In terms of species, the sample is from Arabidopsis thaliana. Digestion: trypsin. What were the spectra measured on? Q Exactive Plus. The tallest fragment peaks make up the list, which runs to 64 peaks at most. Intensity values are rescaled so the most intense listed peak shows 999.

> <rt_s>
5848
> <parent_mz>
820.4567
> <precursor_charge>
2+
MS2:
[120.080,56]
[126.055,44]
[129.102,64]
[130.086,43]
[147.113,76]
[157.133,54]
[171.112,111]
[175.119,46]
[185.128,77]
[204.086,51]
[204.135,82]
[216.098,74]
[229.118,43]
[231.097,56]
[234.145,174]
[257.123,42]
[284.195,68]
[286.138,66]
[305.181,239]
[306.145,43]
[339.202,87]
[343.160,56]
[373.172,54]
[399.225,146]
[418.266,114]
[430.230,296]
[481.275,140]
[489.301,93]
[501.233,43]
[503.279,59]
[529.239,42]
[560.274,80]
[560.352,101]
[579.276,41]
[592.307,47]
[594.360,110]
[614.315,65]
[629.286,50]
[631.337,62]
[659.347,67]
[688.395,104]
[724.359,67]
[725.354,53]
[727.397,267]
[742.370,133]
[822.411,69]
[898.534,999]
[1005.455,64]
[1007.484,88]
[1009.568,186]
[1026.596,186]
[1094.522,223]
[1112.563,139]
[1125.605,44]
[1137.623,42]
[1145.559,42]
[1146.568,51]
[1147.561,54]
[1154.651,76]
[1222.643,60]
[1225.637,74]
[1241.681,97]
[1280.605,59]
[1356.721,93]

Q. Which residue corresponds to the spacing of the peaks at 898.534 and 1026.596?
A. The spacing comes out at 128.062. That corresponds to glutamine (Q), residue mass 128.059.

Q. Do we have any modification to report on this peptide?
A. No reportable modification.

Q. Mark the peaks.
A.
ion	m/z
y1 +K	147.113
y2 +S	234.145
y3 +A	305.181
y4 +I	418.266
y5 +A	489.301
y7 +QA	688.395
y9 +PI	898.534
y10 +Q	1026.596
y11 +Q	1154.651
y12 +S	1241.681
y13 +D	1356.721
b2 +LG	171.112
b3 +L	284.195
b4 +D	399.225
b6 +SQ	614.315
b7 +Q	742.370
b12	1222.643
y1-H2O	129.102
y1-NH3	130.086
y10-NH3	1009.568
y11-NH3	1137.623
b7-H2O	724.359
b7-NH3	725.354
internal-SQ	216.098
internal-LD	229.118
internal-QQ	257.123
internal-GLD	286.138
internal-QPI	339.202
internal-GLDS	373.172
internal-PIQAA	481.275
internal-PIQAAI	594.360

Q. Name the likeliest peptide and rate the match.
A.
1) LGLDSQQPIQAAIASK (confidence 99%)
Likely interfering peptide: LATELGDNVPSLPEGK (2+), giving b2 185.128, y2 204.135, y4 430.230, y7 727.397, y11 1112.563, y12 1225.637